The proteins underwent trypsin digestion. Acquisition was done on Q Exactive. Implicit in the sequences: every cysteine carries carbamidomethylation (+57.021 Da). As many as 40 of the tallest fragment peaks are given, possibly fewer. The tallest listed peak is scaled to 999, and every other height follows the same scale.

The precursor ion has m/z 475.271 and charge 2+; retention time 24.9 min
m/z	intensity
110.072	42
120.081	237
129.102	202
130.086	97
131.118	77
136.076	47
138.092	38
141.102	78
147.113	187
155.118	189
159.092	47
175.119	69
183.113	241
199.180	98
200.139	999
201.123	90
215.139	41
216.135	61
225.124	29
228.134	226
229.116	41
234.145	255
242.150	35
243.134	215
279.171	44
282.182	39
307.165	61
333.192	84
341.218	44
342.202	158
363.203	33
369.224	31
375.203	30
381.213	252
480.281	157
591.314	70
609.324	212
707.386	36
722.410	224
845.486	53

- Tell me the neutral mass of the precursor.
  948.527 Da, the result of (m/z minus 1.00728) times 2.

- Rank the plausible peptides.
  NLIEVFSK 99%

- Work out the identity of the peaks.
  120.081 = imm(F) | 129.102 = y1-H2O | 130.086 = y1-NH3 | 147.113 = y1 | 200.139 = a2 | 201.123 = int. EV-CO | 215.139 = int. IE-CO | 216.135 = y2-H2O | 225.124 = int. IE-H2O | 228.134 = b2 | 229.116 = int. EV | 234.145 = y2 | 243.134 = int. IE | 341.218 = b3 | 342.202 = int. IEV | 363.203 = y3-H2O | 381.213 = y3 | 480.281 = y4 | 591.314 = y5-H2O | 609.324 = y5 | 722.410 = y6

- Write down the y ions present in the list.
  y1, y2, y3, y4, y5 and y6.